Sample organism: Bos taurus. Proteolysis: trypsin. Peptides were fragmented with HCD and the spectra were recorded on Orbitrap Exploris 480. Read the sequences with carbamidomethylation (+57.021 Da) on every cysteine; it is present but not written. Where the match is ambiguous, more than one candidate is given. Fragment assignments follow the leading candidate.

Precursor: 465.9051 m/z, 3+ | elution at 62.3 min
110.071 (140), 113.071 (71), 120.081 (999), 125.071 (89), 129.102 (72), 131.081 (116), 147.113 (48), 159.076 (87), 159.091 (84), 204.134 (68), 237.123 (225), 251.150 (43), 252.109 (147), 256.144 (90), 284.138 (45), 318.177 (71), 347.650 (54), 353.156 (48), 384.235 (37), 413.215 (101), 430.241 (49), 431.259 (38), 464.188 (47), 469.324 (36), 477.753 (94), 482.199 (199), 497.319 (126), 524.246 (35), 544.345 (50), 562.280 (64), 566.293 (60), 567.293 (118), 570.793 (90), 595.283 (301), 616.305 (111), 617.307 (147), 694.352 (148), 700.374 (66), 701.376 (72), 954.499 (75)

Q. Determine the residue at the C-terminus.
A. Lysine, written K.

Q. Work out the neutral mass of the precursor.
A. 1394.693 Da = 3 × (m/z − 1.00728).

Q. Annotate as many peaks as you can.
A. [(147.113, "y1"), (204.134, "y2"), (318.177, "y3"), (431.259, "y4"), (544.345, "y5"), (954.499, "y9"), (477.753, "y9²⁺"), (570.793, "y10²⁺"), (413.215, "y11³⁺"), (159.076, "b2"), (129.102, "y1-H2O"), (562.280, "y10-NH3²⁺"), (131.081, "a2"), (110.071, "H immonium"), (159.091, "W immonium")]

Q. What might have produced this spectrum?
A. GTPWGSEHLINGK
ID confidence: 0.99